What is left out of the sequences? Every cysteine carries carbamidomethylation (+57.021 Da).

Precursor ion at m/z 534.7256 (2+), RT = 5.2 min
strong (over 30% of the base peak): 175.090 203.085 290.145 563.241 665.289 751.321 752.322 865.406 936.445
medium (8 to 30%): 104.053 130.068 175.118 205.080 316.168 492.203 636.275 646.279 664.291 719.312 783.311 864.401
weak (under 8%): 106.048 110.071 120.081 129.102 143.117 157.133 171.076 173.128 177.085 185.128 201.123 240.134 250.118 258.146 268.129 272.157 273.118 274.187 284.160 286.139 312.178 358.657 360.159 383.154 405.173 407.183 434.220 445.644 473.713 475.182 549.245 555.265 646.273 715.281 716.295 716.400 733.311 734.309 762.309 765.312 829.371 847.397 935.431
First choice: DGLM[Oxidation]SDCVR
Est. probability: 0.90
PTMs: oxidation on M4; Formula: C40H69N13O17S2; Calculated mass: 1067.4376 Da; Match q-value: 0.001; Precursor neutral mass: 1067.437 Da; Order not shown by the fragments: D1-L3
Fragment annotation: 175.12 y1 | 636.28 y5 | 104.05 M immonium | 783.31 y6 | 719.31 y6-CH4SO | 286.14 b3 | 434.22 y3 | 549.25 y4 | 258.15 a3 | 383.15 y6-H2O++ | 274.19 y2 | 268.13 b3-H2O

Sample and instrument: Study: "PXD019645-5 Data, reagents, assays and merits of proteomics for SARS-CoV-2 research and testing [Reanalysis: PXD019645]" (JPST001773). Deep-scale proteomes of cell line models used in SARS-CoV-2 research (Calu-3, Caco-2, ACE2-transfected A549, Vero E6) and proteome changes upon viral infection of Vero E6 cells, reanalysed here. Digestion enzyme: trypsin. The instrument in this experiment was Orbitrap Fusion Lumos.